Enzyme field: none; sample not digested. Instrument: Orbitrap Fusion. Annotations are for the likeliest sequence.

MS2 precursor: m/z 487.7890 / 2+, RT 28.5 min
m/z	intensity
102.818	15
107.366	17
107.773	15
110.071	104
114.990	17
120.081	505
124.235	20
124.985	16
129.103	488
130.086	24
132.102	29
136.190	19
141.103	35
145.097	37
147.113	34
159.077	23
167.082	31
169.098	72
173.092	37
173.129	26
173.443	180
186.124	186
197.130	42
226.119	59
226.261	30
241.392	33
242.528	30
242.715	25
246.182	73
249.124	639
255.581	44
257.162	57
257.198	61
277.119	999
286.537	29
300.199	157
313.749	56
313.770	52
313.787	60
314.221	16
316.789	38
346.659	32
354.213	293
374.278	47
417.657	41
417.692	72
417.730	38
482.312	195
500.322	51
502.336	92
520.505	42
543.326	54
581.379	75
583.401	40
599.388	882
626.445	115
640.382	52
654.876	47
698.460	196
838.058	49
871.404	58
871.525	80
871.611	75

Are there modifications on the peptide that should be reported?
Modifications to report: none.

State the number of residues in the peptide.
Its length is 9 residues.

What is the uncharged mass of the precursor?
973.563 Da; that is (m/z − 1.00728) times 2.

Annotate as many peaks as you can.
ion	m/z
y2	246.18
y3	374.28
y5	502.34
y6	599.39
y6^2+	300.20
y7	698.46
b2	277.12
a2	249.12
int. PA-28	141.10
int. PA	169.10
int. GK	186.12
int. VP	197.13
int. PAG	226.12
int. AGK	257.16
int. KK	257.20
int. GKK	314.22
int. PAGK	354.21
int. PAGKK	482.31
imm(F)	120.08

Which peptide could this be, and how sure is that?
#1 FEVPAGKKV (99%)

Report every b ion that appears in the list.
b2.

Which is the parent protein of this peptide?
Iron-sulfur clusters transporter ABCB7, mitochondrial (ABCB7, O75027), residues 493 to 501.

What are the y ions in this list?
y2, y3, y5, y6 and y7.